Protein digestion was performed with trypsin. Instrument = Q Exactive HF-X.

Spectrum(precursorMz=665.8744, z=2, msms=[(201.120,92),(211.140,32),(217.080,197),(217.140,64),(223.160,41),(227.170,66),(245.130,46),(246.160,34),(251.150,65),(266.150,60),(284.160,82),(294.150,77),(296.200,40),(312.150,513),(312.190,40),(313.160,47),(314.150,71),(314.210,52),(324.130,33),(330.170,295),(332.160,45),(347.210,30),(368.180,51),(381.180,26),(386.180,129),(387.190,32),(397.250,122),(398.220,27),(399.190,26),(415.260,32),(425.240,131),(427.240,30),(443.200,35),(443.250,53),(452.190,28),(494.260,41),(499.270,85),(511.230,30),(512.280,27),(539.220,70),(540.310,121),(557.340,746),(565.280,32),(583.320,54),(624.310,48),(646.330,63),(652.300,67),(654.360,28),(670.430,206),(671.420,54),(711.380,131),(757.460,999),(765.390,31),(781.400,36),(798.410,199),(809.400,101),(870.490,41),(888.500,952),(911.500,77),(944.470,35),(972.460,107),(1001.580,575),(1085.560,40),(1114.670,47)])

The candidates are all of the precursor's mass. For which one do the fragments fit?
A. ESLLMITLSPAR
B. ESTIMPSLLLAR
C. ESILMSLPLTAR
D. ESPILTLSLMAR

C = ESILMSLPLTAR.

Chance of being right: 0.99
Peak annotations:
y2: 246.160
y3: 347.210
y5: 557.340
y6: 670.430
y7: 757.460
y8: 888.500
y9: 1001.580
y10: 1114.670
b2: 217.080
b3: 330.170
b4: 443.250
y5-NH3: 540.310
y8-H2O: 870.490
b3-H2O: 312.150
b4-H2O: 425.240
a4: 415.260
int(SIL-H2O): 296.200
int(SIL): 314.210